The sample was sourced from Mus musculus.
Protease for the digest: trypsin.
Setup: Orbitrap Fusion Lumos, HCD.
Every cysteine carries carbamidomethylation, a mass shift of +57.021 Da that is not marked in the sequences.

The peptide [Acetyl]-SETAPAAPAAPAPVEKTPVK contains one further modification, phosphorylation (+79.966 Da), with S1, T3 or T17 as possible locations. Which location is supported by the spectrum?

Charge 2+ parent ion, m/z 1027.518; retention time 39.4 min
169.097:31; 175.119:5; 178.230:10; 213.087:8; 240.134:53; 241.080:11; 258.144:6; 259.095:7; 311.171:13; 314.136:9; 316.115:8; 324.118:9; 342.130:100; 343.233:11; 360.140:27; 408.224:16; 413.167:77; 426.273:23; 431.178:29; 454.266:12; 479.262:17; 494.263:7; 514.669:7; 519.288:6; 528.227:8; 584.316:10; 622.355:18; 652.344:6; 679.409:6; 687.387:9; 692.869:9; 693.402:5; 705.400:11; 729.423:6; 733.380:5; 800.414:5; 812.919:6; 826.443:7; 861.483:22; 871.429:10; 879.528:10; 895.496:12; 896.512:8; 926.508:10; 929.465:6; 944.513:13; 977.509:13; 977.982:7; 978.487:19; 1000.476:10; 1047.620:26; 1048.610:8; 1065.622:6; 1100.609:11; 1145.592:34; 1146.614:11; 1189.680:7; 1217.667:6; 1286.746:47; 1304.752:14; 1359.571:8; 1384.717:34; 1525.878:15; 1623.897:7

So it is T17: [Acetyl]-SETAPAAPAAPAPVEKT[Phospho]PVK. The ions b4 at 431.178, y10 at 1145.592 and y13 at 1384.717 fit T17 and not T3. ion(s): b4 at 431.178, y10 at 1145.592 and y13 at 1384.717 | fits: T17 | does not fit: S1.

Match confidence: very high, 99%
Fragment ions: 343.233 (y3 +PVK) | 652.344 (y5 +KT[Phospho]) | 977.509 (y8 +PVE) | 1145.592 (y10 +PA) | 1384.717 (y13 +PAA) | 692.869 (y13 2+) | 259.095 (b2 +[Acetyl]-SE) | 360.140 (b3 +T) | 431.178 (b4 +A) | 528.227 (b5 +P) | 426.273 (y4-H3PO4) | 879.528 (y8-H3PO4) | 1047.620 (y10-H3PO4) | 1189.680 (y12-H3PO4) | 1286.746 (y13-H3PO4) | 1525.878 (y16-H3PO4) | 241.080 (b2-H2O) | 342.130 (b3-H2O) | 413.167 (b4-H2O) | 169.097 (internal AP) | 240.134 (internal APA) | 258.144 (internal EK) | 311.171 (internal APAA) | 408.224 (internal PAAPA) | 454.266 (internal PVEK) | 479.262 (internal PAAPAA) | 494.263 (internal PAPVE) | 622.355 (internal PAPVEK)